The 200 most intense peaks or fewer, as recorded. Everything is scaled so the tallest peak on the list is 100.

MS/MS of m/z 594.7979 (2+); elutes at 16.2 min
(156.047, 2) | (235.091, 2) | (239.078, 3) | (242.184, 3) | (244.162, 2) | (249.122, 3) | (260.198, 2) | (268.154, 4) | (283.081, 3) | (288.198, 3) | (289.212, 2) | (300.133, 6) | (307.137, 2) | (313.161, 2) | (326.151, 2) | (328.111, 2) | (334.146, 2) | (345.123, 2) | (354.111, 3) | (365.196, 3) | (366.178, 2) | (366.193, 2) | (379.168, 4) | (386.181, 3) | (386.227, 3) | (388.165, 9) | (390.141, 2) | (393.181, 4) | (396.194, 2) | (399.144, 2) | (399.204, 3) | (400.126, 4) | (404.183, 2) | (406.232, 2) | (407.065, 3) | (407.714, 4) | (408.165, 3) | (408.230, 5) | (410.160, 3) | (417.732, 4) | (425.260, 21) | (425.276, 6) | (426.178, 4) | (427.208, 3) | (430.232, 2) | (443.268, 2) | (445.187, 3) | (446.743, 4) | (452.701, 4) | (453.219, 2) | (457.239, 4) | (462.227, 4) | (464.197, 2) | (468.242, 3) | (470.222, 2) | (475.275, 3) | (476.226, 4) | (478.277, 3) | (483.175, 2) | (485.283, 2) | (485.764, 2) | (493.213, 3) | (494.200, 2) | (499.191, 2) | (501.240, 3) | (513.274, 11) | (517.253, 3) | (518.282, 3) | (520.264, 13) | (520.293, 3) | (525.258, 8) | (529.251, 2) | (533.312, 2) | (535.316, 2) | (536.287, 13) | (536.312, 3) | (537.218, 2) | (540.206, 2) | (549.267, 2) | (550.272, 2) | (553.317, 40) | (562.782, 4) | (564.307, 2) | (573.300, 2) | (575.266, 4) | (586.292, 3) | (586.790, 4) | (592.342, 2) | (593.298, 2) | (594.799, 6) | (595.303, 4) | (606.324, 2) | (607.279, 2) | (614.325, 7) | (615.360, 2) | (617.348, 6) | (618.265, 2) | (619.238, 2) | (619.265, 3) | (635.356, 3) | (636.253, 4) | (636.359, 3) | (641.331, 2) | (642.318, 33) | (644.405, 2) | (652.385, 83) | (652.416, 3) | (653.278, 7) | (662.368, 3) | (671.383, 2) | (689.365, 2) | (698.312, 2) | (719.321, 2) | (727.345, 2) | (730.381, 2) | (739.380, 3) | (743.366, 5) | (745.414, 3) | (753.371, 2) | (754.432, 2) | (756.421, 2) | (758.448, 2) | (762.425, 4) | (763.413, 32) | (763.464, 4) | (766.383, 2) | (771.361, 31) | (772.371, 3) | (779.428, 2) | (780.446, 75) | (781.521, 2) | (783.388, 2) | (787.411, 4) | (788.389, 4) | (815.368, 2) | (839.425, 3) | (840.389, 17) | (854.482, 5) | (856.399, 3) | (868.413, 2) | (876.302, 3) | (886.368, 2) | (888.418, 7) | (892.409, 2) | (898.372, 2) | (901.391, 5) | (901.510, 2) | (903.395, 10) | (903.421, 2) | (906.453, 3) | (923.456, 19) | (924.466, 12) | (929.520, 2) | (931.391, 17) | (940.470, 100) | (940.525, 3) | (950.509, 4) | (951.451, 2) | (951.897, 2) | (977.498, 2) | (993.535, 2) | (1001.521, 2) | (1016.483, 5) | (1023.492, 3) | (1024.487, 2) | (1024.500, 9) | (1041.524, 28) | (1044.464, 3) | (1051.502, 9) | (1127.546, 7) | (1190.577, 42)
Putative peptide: FTC[Carbamidomethyl]QVQHIR (0.99)
Modifications: carbamidomethylation on C3
Elemental formula: C51H81N17O14S
Monoisotopic mass: 1187.5870 Da
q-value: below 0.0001
Observed mass: 1187.581 Da
Labelled peaks: {"288.20": "y2", "425.26": "y3", "553.32": "y4", "652.39": "y5", "780.45": "y6", "940.47": "y7", "1041.52": "y8", "249.12": "b2", "901.39": "b7", "408.23": "y3-NH3", "536.29": "y4-NH3", "635.36": "y5-NH3", "763.41": "y6-NH3", "923.46": "y7-NH3", "462.23": "y7-NH3²⁺", "1024.50": "y8-NH3", "618.27": "b5-H2O", "594.80": "p²⁺", "388.17": "internal C[Carbamidomethyl]QV", "390.14": "internal TC[Carbamidomethyl]Q", "478.28": "internal VQHI", "595.30": "p²⁺+i", "924.47": "y7-NH3+i"}
Probably co-isolated: THYVISEDPK (2+), giving y2 244.16, b4 501.24, y5 575.27, b5 614.33, y7 787.41

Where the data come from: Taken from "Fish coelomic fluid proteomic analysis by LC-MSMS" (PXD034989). Proteolysis: trypsin. Instrument = timsTOF Pro.